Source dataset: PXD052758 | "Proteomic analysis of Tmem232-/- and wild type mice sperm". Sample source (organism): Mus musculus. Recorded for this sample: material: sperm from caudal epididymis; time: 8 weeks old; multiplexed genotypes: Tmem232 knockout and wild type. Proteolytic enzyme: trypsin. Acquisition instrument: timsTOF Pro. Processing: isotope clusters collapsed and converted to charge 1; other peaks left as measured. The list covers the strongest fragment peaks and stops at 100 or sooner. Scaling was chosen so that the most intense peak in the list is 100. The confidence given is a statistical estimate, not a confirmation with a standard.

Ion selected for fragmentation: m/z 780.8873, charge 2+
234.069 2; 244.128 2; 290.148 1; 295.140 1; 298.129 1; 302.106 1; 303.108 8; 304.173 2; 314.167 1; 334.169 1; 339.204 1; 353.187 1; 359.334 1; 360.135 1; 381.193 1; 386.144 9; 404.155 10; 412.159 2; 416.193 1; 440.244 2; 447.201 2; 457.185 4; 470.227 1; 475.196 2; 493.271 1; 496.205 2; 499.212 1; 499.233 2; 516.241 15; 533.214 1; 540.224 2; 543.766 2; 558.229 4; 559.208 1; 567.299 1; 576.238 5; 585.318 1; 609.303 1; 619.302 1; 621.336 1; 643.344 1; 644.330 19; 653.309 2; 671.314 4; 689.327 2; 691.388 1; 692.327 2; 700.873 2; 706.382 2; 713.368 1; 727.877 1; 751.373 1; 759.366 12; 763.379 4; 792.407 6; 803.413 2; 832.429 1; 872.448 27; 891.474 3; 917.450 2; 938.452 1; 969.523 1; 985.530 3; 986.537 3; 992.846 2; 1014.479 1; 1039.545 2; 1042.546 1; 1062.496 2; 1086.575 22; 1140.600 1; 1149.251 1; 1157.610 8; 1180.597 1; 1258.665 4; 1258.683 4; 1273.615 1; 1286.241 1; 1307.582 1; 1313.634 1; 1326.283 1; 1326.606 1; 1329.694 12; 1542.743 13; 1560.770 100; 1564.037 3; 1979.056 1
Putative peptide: C(cam)AATATILDKPEDR
Probability: 0.99
Formula: C64H109N19O24S
Calculated monoisotopic mass: 1559.7614 Da
Intensity explained: 73%
Neutral mass: 1559.760 Da
Cleavage: one end was not made by the enzyme
Residues the ladder does not order: P11-E12, D13-R14
Ion assignments: prec 1560.77, y7 872.45, y9 1086.58, y5 644.33, y4 516.24, y12 1329.69, y6 759.37, b4 404.16, b4-H2O 386.14, b3 303.11, y10 1157.61, b6 576.24, y11 1258.67, b5-H2O 457.19, b6-H2O 558.23, b7-H2O 671.31, y8 M+1 986.54, y8 985.53, y13^2+ 700.87, DK internal 244.13, a5 447.20, b7 689.33, b5 475.20, b9 917.45, y8^2+ 493.27, y10-NH3 1140.60, y4-NH3 499.21, DKPE internal 470.23, y2 290.15